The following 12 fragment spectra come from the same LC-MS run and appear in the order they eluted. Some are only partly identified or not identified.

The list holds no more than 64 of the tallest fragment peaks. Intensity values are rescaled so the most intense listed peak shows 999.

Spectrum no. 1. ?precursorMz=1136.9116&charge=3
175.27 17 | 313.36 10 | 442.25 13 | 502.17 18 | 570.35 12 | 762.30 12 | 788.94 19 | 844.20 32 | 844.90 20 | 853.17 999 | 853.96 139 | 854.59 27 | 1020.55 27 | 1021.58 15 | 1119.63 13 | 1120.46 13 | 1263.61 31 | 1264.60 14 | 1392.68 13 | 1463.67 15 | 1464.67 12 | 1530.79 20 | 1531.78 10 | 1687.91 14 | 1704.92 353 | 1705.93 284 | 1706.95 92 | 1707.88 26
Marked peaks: 853.17 b17++ | 1704.92 y14 or b17
Possible identities: {"QAGLLAVMAQMGCYVPAEVCRLTPIDRVFTR": "60%"}
Precursor neutral mass: 3407.713 Da

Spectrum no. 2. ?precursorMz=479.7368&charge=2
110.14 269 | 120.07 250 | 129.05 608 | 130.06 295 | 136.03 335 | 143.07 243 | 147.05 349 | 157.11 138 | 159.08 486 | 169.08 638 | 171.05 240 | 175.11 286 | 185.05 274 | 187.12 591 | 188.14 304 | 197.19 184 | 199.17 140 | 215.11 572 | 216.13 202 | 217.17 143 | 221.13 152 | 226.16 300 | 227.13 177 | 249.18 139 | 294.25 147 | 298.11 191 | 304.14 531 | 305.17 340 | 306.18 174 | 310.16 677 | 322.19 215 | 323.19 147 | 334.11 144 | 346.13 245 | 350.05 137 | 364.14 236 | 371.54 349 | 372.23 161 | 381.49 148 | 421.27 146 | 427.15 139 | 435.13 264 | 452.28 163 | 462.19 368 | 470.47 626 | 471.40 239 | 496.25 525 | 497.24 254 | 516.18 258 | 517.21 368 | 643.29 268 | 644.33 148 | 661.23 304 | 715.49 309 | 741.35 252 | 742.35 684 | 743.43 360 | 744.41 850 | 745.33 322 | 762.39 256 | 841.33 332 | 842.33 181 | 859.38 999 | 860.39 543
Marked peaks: 147.05 y1 | 310.16 y2 | 496.25 y3 | 643.29 y4 | 322.19 y4++ | 744.41 y5 | 859.38 y6 | 215.11 b2 | 129.05 y1-H2O | 298.11 b3-H2O | 187.12 a2 | 470.47 p-H2O++ | 120.07 imm(F) | 136.03 imm(Y) | 159.08 imm(W) | 644.33 y4 iso1 | 745.33 y5 iso1 | 860.39 y6 iso1
Possible identities: {"VDTFWYK": "98%"}
Share of listed intensity explained: 42%
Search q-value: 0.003
From protein: Laforin (EPM2A, O95278)
Precursor neutral mass: 957.459 Da

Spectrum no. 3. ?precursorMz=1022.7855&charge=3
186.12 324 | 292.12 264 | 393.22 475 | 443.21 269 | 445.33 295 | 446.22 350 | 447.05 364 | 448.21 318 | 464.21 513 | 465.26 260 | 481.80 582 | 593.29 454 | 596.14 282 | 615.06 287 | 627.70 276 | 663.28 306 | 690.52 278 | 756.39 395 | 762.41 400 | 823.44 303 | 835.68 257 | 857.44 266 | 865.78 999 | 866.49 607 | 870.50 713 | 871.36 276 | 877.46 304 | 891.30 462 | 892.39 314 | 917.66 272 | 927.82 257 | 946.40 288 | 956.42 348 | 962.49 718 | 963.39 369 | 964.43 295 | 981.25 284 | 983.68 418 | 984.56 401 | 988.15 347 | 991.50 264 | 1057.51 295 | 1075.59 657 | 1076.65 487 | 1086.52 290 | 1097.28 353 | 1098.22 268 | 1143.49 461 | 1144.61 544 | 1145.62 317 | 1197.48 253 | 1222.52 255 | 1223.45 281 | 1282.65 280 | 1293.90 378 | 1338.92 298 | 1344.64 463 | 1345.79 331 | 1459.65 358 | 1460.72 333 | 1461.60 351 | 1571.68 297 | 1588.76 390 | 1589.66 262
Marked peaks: 393.22 y3 | 464.21 y4 | 593.29 y5 | 756.39 y6 | 870.50 y7 | 983.68 y8 | 1086.52 y9 | 1143.49 y10 | 1344.64 y12 | 1459.65 y13 | 1588.76 y14 | 663.28 b5 | 762.41 b6 | 891.30 b7 | 481.80 b8++ | 1075.59 b9 | 1222.52 b10 | 1571.68 y14-NH3 | 1057.51 b9-H2O | 446.22 b7++ or y4-H2O | 962.49 b8 or b17++ | 871.36 y7 iso1 | 892.39 b7 iso1 | 1076.65 b9 iso1 | 1345.79 y12 iso1 | 1589.66 y14 iso1
Possible identities: {"M[+15.9949]KEEEVEALM[+15.9949]AGQEDSNGCINYEAFVK": "90%"}
From protein: Myosin light chain 1/3, skeletal muscle isoform (MYL1, P05976)
Precursor neutral mass: 3065.335 Da

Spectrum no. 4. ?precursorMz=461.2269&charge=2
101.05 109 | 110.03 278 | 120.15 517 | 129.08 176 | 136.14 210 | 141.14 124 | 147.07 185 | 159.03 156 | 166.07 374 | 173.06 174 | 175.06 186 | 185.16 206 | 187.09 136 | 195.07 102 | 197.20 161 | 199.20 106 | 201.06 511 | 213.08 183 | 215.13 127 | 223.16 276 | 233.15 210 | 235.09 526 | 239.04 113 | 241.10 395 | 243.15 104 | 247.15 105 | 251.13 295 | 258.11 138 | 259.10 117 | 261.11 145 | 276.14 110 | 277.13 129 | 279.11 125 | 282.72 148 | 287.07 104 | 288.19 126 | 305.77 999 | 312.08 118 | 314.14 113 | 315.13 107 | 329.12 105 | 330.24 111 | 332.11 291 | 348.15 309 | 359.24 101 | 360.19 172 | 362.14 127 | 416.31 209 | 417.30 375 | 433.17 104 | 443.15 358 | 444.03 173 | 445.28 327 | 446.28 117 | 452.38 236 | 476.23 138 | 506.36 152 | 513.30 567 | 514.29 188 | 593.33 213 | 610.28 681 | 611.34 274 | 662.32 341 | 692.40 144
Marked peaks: nothing assigned
Possible identities: not identified
Precursor neutral mass: 920.439 Da

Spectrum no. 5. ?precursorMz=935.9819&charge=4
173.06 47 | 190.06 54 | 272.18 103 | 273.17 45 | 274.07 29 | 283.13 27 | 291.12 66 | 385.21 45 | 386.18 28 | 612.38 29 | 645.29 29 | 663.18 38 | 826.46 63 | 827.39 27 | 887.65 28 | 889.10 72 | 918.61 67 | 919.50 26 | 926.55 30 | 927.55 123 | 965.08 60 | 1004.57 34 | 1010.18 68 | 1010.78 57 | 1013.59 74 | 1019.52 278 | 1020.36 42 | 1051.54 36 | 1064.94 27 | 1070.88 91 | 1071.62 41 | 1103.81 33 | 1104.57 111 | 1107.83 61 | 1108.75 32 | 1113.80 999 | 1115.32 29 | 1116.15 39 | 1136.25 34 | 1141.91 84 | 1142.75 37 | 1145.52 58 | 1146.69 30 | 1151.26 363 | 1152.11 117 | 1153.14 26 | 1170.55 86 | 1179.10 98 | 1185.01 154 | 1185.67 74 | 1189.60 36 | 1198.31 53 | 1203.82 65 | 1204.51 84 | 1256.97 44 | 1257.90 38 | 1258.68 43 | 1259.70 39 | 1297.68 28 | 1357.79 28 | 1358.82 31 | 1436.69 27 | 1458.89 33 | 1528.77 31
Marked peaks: nothing assigned
Possible identities: no reliable match
Precursor neutral mass: 3739.898 Da

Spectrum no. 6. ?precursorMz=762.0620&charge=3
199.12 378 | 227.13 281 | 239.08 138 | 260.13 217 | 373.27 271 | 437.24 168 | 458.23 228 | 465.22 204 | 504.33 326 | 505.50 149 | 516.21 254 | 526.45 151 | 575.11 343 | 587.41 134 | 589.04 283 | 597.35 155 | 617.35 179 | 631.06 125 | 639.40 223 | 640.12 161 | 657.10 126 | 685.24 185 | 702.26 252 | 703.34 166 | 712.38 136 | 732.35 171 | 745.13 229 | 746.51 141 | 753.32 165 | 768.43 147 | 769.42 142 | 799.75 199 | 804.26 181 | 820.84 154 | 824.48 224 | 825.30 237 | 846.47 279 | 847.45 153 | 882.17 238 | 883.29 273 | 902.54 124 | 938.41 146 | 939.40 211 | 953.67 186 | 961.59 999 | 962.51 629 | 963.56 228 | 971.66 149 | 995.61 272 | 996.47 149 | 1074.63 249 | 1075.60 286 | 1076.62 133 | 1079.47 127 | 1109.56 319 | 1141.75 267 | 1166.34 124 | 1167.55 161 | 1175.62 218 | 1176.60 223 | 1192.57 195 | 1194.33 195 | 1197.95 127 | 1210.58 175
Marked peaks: nothing assigned
Possible identities: no confident match
Precursor neutral mass: 2283.164 Da

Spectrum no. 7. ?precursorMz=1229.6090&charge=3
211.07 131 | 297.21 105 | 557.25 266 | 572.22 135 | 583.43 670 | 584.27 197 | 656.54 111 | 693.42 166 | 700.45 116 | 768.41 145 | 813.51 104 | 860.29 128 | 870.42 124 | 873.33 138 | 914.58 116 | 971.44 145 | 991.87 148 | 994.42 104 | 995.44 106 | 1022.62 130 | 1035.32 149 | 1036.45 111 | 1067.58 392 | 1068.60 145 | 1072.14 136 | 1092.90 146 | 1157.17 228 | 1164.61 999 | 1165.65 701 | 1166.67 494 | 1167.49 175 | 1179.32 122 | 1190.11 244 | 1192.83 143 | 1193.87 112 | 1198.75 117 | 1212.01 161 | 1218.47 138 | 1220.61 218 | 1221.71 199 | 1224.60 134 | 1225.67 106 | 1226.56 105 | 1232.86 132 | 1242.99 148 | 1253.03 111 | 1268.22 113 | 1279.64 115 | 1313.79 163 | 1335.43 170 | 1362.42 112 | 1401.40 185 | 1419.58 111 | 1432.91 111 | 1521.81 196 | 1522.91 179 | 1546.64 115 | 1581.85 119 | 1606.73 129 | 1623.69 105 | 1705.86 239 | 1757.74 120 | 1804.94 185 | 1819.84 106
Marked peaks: nothing assigned
Possible identities: unassigned
Precursor neutral mass: 3685.805 Da

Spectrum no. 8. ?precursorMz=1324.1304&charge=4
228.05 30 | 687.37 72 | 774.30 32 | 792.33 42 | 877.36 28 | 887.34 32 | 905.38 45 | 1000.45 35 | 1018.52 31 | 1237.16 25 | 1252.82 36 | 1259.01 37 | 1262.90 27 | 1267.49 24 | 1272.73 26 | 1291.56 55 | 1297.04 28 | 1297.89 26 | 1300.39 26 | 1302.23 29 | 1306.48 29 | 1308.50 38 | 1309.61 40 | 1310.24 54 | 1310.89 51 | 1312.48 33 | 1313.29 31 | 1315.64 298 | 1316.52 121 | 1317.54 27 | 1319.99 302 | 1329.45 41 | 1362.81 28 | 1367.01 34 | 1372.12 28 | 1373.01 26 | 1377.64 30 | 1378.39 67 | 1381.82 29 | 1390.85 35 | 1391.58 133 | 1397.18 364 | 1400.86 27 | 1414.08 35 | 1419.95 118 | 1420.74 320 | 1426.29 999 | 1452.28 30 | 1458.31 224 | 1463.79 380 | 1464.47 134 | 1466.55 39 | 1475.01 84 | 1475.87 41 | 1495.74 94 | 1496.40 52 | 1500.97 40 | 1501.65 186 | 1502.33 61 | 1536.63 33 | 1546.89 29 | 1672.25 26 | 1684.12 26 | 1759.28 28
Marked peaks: nothing assigned
Possible identities: unidentified
Precursor neutral mass: 5292.492 Da

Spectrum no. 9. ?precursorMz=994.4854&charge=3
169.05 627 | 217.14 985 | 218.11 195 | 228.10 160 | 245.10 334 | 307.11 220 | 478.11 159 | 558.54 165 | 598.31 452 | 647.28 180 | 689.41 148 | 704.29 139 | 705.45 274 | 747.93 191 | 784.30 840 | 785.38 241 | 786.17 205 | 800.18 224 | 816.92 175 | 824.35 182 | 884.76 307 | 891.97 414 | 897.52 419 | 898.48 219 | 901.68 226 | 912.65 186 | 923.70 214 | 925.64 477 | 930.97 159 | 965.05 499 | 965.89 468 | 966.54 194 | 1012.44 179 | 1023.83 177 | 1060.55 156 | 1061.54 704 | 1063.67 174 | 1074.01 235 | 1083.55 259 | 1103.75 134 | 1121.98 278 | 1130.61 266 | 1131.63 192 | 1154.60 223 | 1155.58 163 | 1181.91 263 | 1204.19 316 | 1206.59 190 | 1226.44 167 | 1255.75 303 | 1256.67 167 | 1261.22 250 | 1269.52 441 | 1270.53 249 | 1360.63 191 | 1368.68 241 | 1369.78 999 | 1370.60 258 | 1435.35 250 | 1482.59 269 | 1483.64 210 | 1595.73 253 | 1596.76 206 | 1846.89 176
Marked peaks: nothing assigned
Possible identities: not identified
Precursor neutral mass: 2980.434 Da

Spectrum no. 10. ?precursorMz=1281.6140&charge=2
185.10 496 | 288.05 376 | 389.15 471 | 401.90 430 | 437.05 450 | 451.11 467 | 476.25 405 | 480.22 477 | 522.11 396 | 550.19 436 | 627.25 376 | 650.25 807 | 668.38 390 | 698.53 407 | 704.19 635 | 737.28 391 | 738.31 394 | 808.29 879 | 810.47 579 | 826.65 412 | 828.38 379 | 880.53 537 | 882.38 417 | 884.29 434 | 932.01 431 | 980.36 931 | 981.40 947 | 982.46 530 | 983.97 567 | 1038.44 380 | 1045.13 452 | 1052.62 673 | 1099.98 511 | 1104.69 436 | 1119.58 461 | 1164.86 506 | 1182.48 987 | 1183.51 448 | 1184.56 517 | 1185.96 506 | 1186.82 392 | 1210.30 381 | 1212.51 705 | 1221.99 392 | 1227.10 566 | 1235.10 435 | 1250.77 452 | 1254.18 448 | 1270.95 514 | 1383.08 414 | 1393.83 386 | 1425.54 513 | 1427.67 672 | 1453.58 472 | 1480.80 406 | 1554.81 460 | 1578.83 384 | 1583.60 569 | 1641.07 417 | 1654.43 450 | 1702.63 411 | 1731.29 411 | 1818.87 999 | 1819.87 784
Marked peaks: nothing assigned
Possible identities: unidentified
Precursor neutral mass: 2561.213 Da

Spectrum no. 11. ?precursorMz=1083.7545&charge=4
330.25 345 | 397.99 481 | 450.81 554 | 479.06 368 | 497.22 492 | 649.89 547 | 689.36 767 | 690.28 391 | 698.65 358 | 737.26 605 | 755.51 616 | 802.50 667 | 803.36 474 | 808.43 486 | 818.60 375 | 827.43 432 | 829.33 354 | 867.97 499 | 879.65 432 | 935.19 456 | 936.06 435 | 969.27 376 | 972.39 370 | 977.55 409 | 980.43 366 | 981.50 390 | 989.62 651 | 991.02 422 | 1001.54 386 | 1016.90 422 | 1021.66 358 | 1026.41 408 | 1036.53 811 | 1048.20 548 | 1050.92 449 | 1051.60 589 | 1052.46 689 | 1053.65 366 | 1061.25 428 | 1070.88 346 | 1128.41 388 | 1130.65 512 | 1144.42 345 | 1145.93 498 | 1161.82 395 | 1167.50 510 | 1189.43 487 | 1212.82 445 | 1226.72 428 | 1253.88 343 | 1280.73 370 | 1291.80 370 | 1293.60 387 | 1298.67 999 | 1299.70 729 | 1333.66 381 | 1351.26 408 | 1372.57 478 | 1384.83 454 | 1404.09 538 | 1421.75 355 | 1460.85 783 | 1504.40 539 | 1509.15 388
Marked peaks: nothing assigned
Possible identities: unknown
Precursor neutral mass: 4330.989 Da

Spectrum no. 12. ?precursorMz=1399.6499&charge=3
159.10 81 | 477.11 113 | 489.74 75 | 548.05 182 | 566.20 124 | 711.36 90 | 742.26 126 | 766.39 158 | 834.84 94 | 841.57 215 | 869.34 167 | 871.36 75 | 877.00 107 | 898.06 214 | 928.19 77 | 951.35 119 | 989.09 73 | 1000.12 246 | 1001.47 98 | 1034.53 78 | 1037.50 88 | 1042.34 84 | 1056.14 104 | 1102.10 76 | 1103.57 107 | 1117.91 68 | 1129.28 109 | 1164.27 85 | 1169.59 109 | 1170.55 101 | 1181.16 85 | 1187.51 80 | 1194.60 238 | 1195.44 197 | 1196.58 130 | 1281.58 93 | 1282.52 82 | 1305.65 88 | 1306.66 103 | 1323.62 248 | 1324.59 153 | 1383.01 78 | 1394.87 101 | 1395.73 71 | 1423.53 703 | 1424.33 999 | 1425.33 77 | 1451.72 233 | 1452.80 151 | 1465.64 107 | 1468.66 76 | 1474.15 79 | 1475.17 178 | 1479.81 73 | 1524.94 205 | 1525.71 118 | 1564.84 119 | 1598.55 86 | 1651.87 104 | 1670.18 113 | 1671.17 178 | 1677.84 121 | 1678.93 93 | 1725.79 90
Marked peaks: 766.39 y7 | 1194.60 y11 | 1323.62 y12 | 1451.72 y13 | 1564.84 y14 | 1677.84 y15 | 989.09 y17++ | 1424.33 y25++ | 1475.17 y26++ | 1671.17 y30++ | 566.20 b4 | 1001.47 b8 | 1305.65 y12-H2O | 711.36 b5-H2O | 1102.10 b19-H2O++ | 159.10 imm(W) | 1195.44 y11 iso1 | 1324.59 y12 iso1 | 1452.80 y13 iso1 | 1678.93 y15 iso1
Possible identities: {"DYWTYQGSFTTPPCEECIVWLLLKEPMTVSSDQMAK": "90%"}
From protein: Carbonic anhydrase 3 (CA3, P07451)
Precursor neutral mass: 4195.928 Da

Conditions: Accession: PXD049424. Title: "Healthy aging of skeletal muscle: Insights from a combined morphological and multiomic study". Sample from Homo sapiens. Sample details: material: skeletal muscle biopsy; clinical group: healthy (no neuromuscular disorder); extract: whole tissue protein lysate, tryptic digest. Cleaved with trypsin. Run on Orbitrap Fusion Lumos, fragmented with HCD. Low-resolution MS/MS; allow 0.5 m/z on fragment masses.